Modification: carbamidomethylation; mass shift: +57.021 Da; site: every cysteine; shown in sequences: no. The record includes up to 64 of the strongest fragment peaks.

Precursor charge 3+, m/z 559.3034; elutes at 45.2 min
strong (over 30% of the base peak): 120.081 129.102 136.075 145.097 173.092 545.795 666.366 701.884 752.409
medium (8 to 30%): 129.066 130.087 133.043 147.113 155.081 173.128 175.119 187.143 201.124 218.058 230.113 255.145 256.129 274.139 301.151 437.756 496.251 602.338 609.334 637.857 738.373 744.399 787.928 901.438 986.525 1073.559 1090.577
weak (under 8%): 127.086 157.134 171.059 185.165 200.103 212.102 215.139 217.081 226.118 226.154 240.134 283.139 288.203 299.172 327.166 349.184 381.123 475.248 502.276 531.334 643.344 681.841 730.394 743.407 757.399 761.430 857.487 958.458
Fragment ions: a2 145.097, y12++ 666.366, y14++ 752.409, b2 173.092, y13++ 701.884, y9++ 545.795, y1 175.119, y10++ 602.338, int. IS-CO 173.128, b2-H2O 155.081, y9-NH3 1073.559, y11++ 637.857, b3-H2O 256.129, int. TAG 230.113, int. ATAG 301.151, int. LT-CO 187.143, y7++ 437.756, y6-NH3 744.399, int. IS 201.124, y9 1090.577, int. AG 129.066, b3 274.139, y15++ 787.928, y8-NH3 986.525, y6-H2O 743.407, int. AGA 200.103, int. LT 215.139, y2 288.203, y8++ 502.276, b4-H2O 327.166, y4 531.334, y7-NH3 857.487, y5-NH3 643.344, int. TAG-H2O 212.102, y6 761.430, int. SE 217.081
Matches:
1. TATAGAISELTESRLR, near certain, 99%
Mods: none
Precursor error: -1.0 ppm
Protein match: Cytospin-B (SPECC1, Q5M775)
Organism: Homo sapiens
Residues the ladder does not order: T11-E12, S13-R14

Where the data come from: Material from Homo sapiens was analysed. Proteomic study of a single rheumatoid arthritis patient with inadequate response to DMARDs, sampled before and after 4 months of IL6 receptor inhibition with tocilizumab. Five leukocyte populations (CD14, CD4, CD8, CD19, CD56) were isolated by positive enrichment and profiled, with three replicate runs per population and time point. Sample details: clinical group: rheumatoid arthritis; material: CD14+ monocytes; method: LC-MS/MS Q Exactive. The protease here was trypsin. The experiment used HCD for fragmentation.